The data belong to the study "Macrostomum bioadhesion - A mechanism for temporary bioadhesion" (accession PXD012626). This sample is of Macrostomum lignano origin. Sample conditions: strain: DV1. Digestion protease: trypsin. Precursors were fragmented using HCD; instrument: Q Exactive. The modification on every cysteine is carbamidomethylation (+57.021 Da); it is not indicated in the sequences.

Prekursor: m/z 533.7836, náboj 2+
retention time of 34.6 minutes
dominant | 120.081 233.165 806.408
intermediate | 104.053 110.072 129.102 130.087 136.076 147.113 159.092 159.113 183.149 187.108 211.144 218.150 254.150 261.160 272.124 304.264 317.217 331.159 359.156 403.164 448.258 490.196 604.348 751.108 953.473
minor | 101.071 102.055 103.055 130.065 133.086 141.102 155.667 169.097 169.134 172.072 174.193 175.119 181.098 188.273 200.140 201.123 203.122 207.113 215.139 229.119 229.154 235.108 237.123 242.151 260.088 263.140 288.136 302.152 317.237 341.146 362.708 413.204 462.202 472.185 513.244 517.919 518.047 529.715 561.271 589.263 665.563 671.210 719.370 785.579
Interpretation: LFSDGVMVAK, very high
PTMs: none
Mass error: -0.2 ppm
Bond coverage: 8 of 9
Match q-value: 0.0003
Measured neutral mass: 1065.553 Da
Assignments: 147.113 y1, 218.150 y2, 317.217 y3, 448.258 y4, 604.348 y6, 719.370 y7, 806.408 y8, 953.473 y9, 261.160 b2, 129.102 y1-H2O, 130.087 y1-NH3, 200.140 y2-H2O, 201.123 y2-NH3, 233.165 a2, 207.113 int FS-CO, 235.108 int FS, 260.088 int SDG, 272.124 int DGV, 288.136 int GVM, 302.152 int MVA, 359.156 int SDGV, 403.164 int DGVM, 104.053 imm. M, 120.081 imm. F